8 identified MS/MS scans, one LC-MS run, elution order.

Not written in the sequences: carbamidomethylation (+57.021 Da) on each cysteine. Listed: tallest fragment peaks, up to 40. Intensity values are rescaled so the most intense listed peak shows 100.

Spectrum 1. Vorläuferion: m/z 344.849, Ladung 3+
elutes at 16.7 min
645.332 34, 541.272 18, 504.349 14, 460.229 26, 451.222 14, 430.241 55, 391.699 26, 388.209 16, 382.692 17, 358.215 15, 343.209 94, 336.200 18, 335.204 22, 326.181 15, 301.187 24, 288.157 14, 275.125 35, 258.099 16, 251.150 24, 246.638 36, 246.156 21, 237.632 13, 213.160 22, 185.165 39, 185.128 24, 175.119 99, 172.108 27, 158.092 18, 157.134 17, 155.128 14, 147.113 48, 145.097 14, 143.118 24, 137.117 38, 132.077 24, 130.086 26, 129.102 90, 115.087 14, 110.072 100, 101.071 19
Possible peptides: {"LHHSQSPAR": "99%"}
Ions assigned: 110.072: Imm-H, 175.119: y1, 343.209: y3, 430.241: y4, 275.125: int. HH, 645.332: y6, 172.108: y3(2+), 391.699: y7(2+), 460.229: y8(2+), 251.150: b2, 246.156: y2, 101.071: Imm-Q, 158.092: y1-17, 541.272: y5-17, 382.692: y7-18(2+), 388.209: b3, 326.181: y3-17, 451.222: y8-18(2+)

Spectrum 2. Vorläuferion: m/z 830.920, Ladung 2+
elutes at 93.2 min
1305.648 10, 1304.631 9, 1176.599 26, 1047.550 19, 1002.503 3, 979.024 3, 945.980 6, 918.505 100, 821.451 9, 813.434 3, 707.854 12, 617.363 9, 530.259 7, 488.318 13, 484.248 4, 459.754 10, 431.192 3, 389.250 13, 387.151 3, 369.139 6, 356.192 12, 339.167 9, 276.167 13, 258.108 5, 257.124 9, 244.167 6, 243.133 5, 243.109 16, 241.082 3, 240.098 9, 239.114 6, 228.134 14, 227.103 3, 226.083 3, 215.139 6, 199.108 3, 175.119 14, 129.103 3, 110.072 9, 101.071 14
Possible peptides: {"INQQEEPGFEVITR via the M+1 peak": "90%"}
Ions assigned: 918.505: y8, 1176.599: y10, 1047.550: y9, 243.109: int. NQ, 228.134: b2, 101.071: Imm-Q, 175.119: y1, 488.318: y4, 276.167: y2, 389.250: y3, 707.854: y12-18(2+), 356.192: b3, 459.754: y8(2+), 257.124: int. QQ, 240.098: int. QE-18, 617.363: y5, 1304.631: y11, 821.451: y7, 339.167: b3-17, 530.259: int. PGFEV, 369.139: int. QEE-18, 215.139: int. IT, 258.108: int. QE, 484.248: b4, 387.151: int. QEE, 431.192: int. EPGF, 227.103: int. EP, 199.108: int. EP-28

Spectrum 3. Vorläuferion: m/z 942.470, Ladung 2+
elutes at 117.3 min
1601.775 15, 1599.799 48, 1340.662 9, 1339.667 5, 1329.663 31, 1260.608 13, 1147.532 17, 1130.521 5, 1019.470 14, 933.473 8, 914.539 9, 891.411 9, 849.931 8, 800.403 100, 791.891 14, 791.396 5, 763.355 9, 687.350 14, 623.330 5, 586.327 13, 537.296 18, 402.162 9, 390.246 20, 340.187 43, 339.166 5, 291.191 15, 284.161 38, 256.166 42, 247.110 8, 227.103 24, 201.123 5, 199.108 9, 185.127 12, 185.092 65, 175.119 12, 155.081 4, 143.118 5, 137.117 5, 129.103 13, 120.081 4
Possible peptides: {"[+43.0058]-AAVPELLQQQEEDRSK": "90%"}
Ions assigned: 800.403: y13(2+), 1599.799: y13, 340.187: int. PEL, 227.103: int. PE, 390.246: y3, 1147.532: y9, 791.891: y13-17(2+), 1019.470: y8, 687.350: y11(2+), 129.103: y1-18, 1260.608: y10, 199.108: int. PE-28, 891.411: y7, 763.355: y6, 933.473: prec-18(2+), 849.931: y14(2+), 791.396: y13-18(2+)

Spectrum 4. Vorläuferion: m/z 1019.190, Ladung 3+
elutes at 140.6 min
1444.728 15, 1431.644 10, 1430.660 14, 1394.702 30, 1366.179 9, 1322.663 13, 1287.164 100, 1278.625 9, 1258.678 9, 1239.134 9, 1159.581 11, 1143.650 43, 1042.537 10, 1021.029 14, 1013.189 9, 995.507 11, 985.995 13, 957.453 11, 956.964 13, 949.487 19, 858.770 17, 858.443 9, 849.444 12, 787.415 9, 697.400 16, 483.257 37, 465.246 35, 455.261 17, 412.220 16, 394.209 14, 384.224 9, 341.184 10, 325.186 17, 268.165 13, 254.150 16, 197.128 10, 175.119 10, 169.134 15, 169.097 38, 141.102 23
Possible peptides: {"APVGSAPGTSFLGSEPARDN[+0.9840]SLFVPTPVQR": "90%"}
Ions assigned: 1287.164: y24(2+), 1143.650: y10, 169.097: b2, 483.257: b6, 465.246: b6-18, 1394.702: y27(2+), 141.102: a2, 325.186: b4, 455.261: a6, 697.400: y6, 254.150: int. PVG, 412.220: b5, 169.134: int. PV-28, 394.209: b5-18, 1322.663: y25(2+), 956.964: b20(2+), 985.995: y18(2+), 268.165: b3, 849.444: y15(2+), 1159.581: y21(2+), 995.507: y29(3+), 175.119: y1, 341.184: int. PVGS, 1042.537: y19(2+), 197.128: int. PV, 384.224: a5, 1013.189: prec-18(3+), 1366.179: y26(2+), 1258.678: y11, 1278.625: y24-17(2+)

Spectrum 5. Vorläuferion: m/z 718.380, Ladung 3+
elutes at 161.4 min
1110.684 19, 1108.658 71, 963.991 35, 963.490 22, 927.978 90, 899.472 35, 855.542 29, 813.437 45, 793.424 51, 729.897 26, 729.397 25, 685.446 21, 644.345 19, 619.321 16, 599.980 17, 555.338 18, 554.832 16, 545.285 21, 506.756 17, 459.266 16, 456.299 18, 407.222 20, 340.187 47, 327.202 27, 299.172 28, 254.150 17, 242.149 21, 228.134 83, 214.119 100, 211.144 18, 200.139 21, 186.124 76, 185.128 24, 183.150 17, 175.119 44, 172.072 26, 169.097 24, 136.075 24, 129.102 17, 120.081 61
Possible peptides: {"[+43.0058]-ALAGPDQGITEILMNRPSAR": "90%"}
Ions assigned: 927.978: y17(2+), 228.134: b2, 793.424: y14(2+), 175.119: y1, 899.472: y16(2+), 963.991: y18(2+) M+1, 299.172: b3, 729.897: y13(2+) M+1, 729.397: y13(2+), 963.490: y18(2+), 242.149: int. LAG, 200.139: a2, 644.345: y11(2+)

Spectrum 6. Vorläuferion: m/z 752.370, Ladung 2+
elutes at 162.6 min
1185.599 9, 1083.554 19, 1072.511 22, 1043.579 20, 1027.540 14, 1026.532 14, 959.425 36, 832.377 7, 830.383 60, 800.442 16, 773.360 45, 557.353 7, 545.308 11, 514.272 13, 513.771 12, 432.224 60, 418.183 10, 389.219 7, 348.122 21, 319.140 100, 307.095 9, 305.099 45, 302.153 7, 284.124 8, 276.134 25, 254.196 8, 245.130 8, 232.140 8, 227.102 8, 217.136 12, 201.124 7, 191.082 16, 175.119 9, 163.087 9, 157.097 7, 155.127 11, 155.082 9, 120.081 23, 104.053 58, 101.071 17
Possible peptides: {"[+43.0058]-FQLLEGPPESMGR": "99%"}
Ions assigned: 319.140: b2, 830.383: y8, 432.224: b3, 104.053: Imm-M, 773.360: y7, 959.425: y9, 120.081: Imm-F, 1072.511: y10, 348.122: int. ESM, 101.071: Imm-Q, 191.082: b1, 545.308: b4, 175.119: y1, 163.087: a1, 155.082: int. GP, 1185.599: y11, 232.140: y2, 227.102: int. PE, 284.124: int. EGP

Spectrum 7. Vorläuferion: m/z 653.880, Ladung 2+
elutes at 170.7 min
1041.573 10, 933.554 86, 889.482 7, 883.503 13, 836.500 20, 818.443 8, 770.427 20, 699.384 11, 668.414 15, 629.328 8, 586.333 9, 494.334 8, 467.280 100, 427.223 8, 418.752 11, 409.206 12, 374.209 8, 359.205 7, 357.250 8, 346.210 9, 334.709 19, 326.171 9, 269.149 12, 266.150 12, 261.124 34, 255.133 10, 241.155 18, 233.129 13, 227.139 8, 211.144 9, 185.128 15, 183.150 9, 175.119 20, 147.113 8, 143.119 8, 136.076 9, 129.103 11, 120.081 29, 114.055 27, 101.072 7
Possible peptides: {"[+42.0106]-AFIPPAPVLPSR": "99%"}
Ions assigned: 467.280: y9(2+), 933.554: y9, 261.124: b2, 120.081: Imm-F, 114.055: b1, 175.119: y1, 836.500: y8, 334.709: y6(2+), 668.414: y6, 233.129: a2, 266.150: int. PPA, 418.752: y8(2+), 211.144: int. IP, 183.150: int. IP-28, 346.210: a3, 374.209: b3, 359.205: y3

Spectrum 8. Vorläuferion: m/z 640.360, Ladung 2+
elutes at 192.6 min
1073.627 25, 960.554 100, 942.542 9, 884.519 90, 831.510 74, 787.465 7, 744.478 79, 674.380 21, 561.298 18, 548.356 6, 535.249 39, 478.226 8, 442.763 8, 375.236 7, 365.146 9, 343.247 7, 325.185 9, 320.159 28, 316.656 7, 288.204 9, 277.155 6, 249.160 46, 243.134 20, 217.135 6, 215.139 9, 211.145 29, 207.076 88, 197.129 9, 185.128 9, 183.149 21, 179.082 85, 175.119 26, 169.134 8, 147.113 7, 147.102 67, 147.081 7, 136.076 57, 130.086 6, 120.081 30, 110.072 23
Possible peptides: {"[+43.0058]-YIESPVLFLR": "90%"}
Ions assigned: 960.554: y8, 207.076: b1, 179.082: a1, 744.478: y6, 831.510: y7, 136.076: Imm-Y, 120.081: Imm-F, 320.159: b2, 175.119: y1, 1073.627: y9, 243.134: int. IE, 215.139: int. IE-28, 197.129: int. PV, 288.204: y2, 942.542: y8-18, 169.134: int. PV-28, 548.356: y4

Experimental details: Organism: Homo sapiens. Experimental condition: material: prostate tissue, formalin-fixed paraffin-embedded; method: Super-SILAC spike-in standard, SAX fractionation, Q Exactive; extract: whole cell protein extract, FASP digest. Cleaved with trypsin. Spectra were acquired by HCD fragmentation.